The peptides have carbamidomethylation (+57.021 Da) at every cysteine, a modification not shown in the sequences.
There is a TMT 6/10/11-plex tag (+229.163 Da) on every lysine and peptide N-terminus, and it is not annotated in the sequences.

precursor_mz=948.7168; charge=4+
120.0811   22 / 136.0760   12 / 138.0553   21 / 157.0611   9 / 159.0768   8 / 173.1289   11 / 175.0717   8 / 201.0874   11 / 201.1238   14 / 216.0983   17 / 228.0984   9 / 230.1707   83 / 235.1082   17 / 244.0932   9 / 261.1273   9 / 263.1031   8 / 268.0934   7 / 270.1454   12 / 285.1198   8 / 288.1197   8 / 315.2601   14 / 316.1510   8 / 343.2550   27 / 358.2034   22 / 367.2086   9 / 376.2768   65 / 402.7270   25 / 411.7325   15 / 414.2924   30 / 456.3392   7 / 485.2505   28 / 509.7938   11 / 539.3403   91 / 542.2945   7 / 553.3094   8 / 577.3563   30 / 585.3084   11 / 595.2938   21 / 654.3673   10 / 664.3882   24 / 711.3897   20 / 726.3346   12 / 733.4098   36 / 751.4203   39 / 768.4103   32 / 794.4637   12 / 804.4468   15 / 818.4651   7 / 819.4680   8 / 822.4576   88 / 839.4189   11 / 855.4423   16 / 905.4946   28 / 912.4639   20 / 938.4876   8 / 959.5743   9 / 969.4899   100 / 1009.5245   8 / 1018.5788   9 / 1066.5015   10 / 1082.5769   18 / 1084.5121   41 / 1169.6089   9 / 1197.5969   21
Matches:
1. LAYSSAM(ox)LSSAESSLDFSQSSSLLN(deam)GGSGGDYK	95%
Theoretical neutral mass: 3790.8137 Da
Share of listed intensity explained: 80%
Bond coverage: 19 of 32
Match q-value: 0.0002
From protein: Neurofilament medium polypeptide (Nefm, P08553)
Matched peaks: 376.2768 is y1, 539.3403 is y2, 654.3673 is y3, 711.3897 is y4, 768.4103 is y5, 855.4423 is y6, 912.4639 is y7, 485.2505 is y8++, 1084.5121 is y9, 1197.5969 is y10, 343.2550 is b1, 414.2924 is b2, 577.3563 is b3, 664.3882 is b4, 751.4203 is b5, 822.4576 is b6, 969.4899 is b7, 1082.5769 is b8, 1169.6089 is b9, 1066.5015 is y9-H2O, 733.4098 is b5-H2O, 804.4468 is b6-H2O, 905.4946 is b7-CH4SO, 1018.5788 is b8-CH4SO, 315.2601 is a1, 794.4637 is a6, 157.0611 is int SS-H2O, 159.0768 is int SA, 173.1289 is int LS-CO, 175.0717 is int SS, 201.0874 is int AE, 201.1238 is int LS, 216.0983 is int SQ, 235.1082 is int AY, 261.1273 is int M(ox)L, 263.1031 is int DF, 288.1197 is int SAE, 316.1510 is int SLD, 120.0811 is imm. F, 136.0760 is imm. Y, 230.1707 is intact tag

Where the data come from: Taxonomy: Mus musculus. Sample conditions: material: spinal cord, Triton X-100 insoluble fraction; extract: 0.5% Triton X-100 insoluble fraction. Proteolysis was carried out with trypsin. The experiment used Orbitrap Fusion Lumos as its mass spectrometer.